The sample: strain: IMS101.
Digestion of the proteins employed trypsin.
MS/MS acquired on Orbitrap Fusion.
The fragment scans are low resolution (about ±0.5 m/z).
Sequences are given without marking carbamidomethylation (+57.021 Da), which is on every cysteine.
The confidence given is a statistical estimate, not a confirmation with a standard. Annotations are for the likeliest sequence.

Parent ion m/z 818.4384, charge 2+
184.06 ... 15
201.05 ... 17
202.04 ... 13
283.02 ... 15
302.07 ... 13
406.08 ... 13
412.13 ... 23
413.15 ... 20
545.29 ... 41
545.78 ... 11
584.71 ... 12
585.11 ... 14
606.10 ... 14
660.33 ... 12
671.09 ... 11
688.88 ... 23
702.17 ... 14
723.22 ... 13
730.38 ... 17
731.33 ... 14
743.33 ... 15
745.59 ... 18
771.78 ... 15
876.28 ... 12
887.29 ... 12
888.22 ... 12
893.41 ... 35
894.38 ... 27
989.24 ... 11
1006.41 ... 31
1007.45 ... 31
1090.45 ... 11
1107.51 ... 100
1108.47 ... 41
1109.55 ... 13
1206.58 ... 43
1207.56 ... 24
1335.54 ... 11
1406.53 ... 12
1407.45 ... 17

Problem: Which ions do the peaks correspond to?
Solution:
- y5, 545.29
- y7 +AN, 730.38
- y8 +Y, 893.41
- y9 +I, 1006.41
- y10 +T, 1107.51
- y11 +V, 1206.58
- y12 +E, 1335.54
- b7, 743.33
- y10-NH3, 1090.45
- y14-H2O++, 745.59
- b3-H2O, 283.02
- b4-H2O, 412.13
- y10 isotope, 1108.47
- y11 isotope, 1207.56

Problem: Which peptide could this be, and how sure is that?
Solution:
  QTAEVTIYANGTVIR - near certain, 99%

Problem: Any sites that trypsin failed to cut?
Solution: Missed cleavages: none.

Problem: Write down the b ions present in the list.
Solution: b7.

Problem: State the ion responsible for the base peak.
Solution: At m/z 1107.51 the ion is y10, which denotes the last 10 residues (TIYANGTVIR), charge 1+.

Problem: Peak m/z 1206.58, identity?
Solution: You are looking at y11 at m/z 1206.58, which corresponds to the last 11 residues (VTIYANGTVIR), charge 1+.